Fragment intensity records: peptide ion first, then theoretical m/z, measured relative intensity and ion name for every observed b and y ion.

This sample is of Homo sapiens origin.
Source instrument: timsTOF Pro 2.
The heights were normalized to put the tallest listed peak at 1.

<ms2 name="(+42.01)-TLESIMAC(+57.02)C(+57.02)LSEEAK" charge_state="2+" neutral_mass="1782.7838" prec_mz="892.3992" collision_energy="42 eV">
<peak_mz>257.150 347.193 386.192 473.224 476.235 563.267 586.308 676.351 717.349 788.386 836.382 996.412 1067.450 1198.490 1311.574 1398.606 1527.649 1640.733</peak_mz>
<abundance>0.27 0.76 0.88 0.66 0.12 1.00 0.85 0.30 0.16 0.27 0.35 0.52 0.46 0.65 0.27 0.29 0.27 0.31</abundance>
<annotation>"b2" "y3" "b3" "b4" "y4" "y5" "b5" "y6" "b6" "b7" "y7" "y8" "y9" "y10" "y11" "y12" "y13" "y14"</annotation>
</ms2>

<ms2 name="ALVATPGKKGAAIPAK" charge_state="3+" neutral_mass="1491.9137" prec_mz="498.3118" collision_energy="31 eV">
<peak_mz>218.150 315.203 442.290 519.327 569.851 605.369 610.356 627.382 738.451 940.594 994.604 1037.647</peak_mz>
<abundance>0.59 0.53 0.95 0.19 0.86 0.62 0.71 0.71 0.36 1.00 0.40 0.48</abundance>
<annotation>"y2" "y3" "y9²⁺" "y11²⁺" "y12²⁺" "y13²⁺" "b7" "y7" "b8" "y10" "b11" "y11"</annotation>
</ms2>

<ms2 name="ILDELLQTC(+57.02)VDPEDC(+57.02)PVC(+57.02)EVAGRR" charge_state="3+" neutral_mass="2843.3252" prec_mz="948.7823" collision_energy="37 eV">
<peak_mz>342.202 424.214 471.245 522.274 558.347 584.329 602.290 697.413 772.851 825.472 830.364 926.519 959.914 1010.438 1074.467 1131.009 1187.551 1252.072 1300.645 1309.586 1366.128</peak_mz>
<abundance>0.15 0.90 0.76 0.97 0.53 0.14 0.33 0.42 0.64 0.46 0.33 0.83 0.32 1.00 0.86 0.67 0.40 0.61 0.31 0.64 0.33</abundance>
<annotation>"b3" "y7²⁺" "b4" "y9²⁺" "y5" "b5" "y10²⁺" "b6" "y13²⁺" "b7" "y14²⁺" "b8" "y16²⁺" "y17²⁺" "y18²⁺" "y19²⁺" "y20²⁺" "y21²⁺" "b11" "y22²⁺" "y23²⁺"</annotation>
</ms2>

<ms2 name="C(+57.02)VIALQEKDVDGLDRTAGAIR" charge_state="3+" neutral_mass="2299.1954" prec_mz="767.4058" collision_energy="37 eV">
<peak_mz>260.106 444.228 515.294 622.341 679.855 685.370 744.448 808.424 872.453 928.995 964.513 971.489 1021.055 1271.630</peak_mz>
<abundance>0.72 0.57 0.15 0.91 0.75 0.15 0.15 0.51 0.84 0.71 0.15 0.15 1.00 0.15</abundance>
<annotation>"b2" "b4" "y10²⁺" "y12²⁺" "y13²⁺" "b6" "y7" "y15²⁺" "y16²⁺" "y17²⁺" "y18²⁺" "b18²⁺" "y19²⁺" "b11"</annotation>
</ms2>

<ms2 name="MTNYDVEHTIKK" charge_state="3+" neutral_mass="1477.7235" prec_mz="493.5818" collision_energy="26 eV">
<peak_mz>275.208 313.703 347.138 388.292 485.272 489.340 566.803 623.825 625.229 626.398 674.349 755.441 854.509 969.536 1132.600 1246.643</peak_mz>
<abundance>0.31 0.29 0.31 0.69 0.46 1.00 0.73 0.77 0.25 0.31 0.29 0.40 0.34 0.31 0.12 0.29</abundance>
<annotation>"y2" "y5²⁺" "b3" "y3" "y8²⁺" "y4" "y9²⁺" "y10²⁺" "b5" "y5" "y11²⁺" "y6" "y7" "y8" "y9" "y10"</annotation>
</ms2>

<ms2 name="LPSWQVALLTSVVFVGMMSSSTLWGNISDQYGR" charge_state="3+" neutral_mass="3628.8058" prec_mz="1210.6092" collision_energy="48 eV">
<peak_mz>612.314 895.504 1008.588 1217.580 1311.620 1368.162 1509.757</peak_mz>
<abundance>0.56 0.22 0.22 1.00 0.22 0.61 0.50</abundance>
<annotation>"b5" "b8" "b9" "y22²⁺" "y24²⁺" "y25²⁺" "y28²⁺"</annotation>
</ms2>

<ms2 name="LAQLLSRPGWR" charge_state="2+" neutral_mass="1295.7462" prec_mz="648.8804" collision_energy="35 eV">
<peak_mz>313.187 515.273 539.355 671.374 758.406 782.488 871.490 984.574 1112.632 1122.642</peak_mz>
<abundance>0.41 1.00 0.38 0.19 0.09 0.41 0.09 0.23 0.09 0.37</abundance>
<annotation>"b3" "y4" "b5" "y5" "y6" "b7" "y7" "y8" "y9" "b10"</annotation>
</ms2>

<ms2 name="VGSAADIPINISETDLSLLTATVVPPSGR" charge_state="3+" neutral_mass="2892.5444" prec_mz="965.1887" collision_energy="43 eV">
<peak_mz>315.166 416.225 501.230 513.278 612.346 614.314 711.367 711.415 812.462 824.451 883.500 938.494 984.547 1051.578 1097.631 1197.168 1210.715 1254.681 1297.747 1368.701 1397.745 1410.832 1683.844</peak_mz>
<abundance>0.16 0.11 0.24 1.00 0.49 0.27 0.14 0.24 0.38 0.23 0.04 0.21 0.17 0.26 0.05 0.24 0.17 0.17 0.09 0.11 0.09 0.11 0.05</abundance>
<annotation>"b4" "y4" "b6" "y5" "y6" "b7" "b8" "y7" "y8" "b9" "y9" "b10" "y10" "b11" "y11" "y23²⁺" "y12" "y24²⁺" "y13" "b14" "y28²⁺" "y14" "b17"</annotation>
</ms2>

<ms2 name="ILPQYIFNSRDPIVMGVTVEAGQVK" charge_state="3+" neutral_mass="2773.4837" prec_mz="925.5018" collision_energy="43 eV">
<peak_mz>227.175 416.232 431.261 452.287 502.298 615.350 631.341 665.874 714.400 722.883 728.434 730.409 771.913 831.457 893.480 930.525 950.501 987.547 989.545 1024.036 1076.578 1080.578 1118.587 1162.109 1217.656 1226.139 1274.665 1427.793 1444.758</peak_mz>
<abundance>0.71 0.50 0.38 0.28 0.50 0.67 0.29 0.13 0.54 0.45 0.27 0.62 0.32 0.36 1.00 0.29 0.49 0.67 0.13 0.88 0.13 0.76 0.31 0.69 0.14 0.27 0.65 0.13 0.32</abundance>
<annotation>"b2" "y8²⁺" "y4" "b4" "y5" "b5" "y6" "y13²⁺" "y14²⁺" "b12²⁺" "b6" "y7" "y15²⁺" "y8" "y17²⁺" "y9" "y18²⁺" "y10" "b8" "y19²⁺" "b9" "y20²⁺" "y11" "y21²⁺" "y12" "y22²⁺" "y23²⁺" "y14" "b12"</annotation>
</ms2>

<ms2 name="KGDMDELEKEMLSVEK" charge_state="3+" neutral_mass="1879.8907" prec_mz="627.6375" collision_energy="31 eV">
<peak_mz>375.224 462.256 482.263 547.218 575.340 603.326 667.847 676.261 706.380 710.328 789.345 835.423 848.394 876.905 918.387 963.518 1092.561 1175.525</peak_mz>
<abundance>0.75 0.17 0.61 0.72 0.64 0.51 0.33 0.28 0.86 0.15 0.67 1.00 0.99 0.65 0.92 0.64 0.14 0.33</abundance>
<annotation>"y3" "y4" "y8²⁺" "b5" "y5" "y10²⁺" "y11²⁺" "b6" "y6" "b12²⁺" "b7" "y7" "y14²⁺" "y15²⁺" "b8" "y8" "y9" "b10"</annotation>
</ms2>

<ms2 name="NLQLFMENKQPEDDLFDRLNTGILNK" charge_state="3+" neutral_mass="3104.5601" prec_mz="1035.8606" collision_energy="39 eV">
<peak_mz>356.193 374.240 469.277 487.324 514.814 702.404 747.386 759.917 876.428 1180.098 1231.094 1245.618 1281.618 1319.152 1366.671 1375.695 1472.720</peak_mz>
<abundance>0.79 0.17 0.38 1.00 0.59 0.48 0.53 0.69 0.78 0.48 0.86 0.41 0.43 0.97 0.60 0.17 0.38</abundance>
<annotation>"b3" "y3" "b4" "y4" "y9²⁺" "y12²⁺" "b6" "y13²⁺" "b7" "y20²⁺" "b20²⁺" "y21²⁺" "b21²⁺" "y22²⁺" "b23²⁺" "y23²⁺" "b12"</annotation>
</ms2>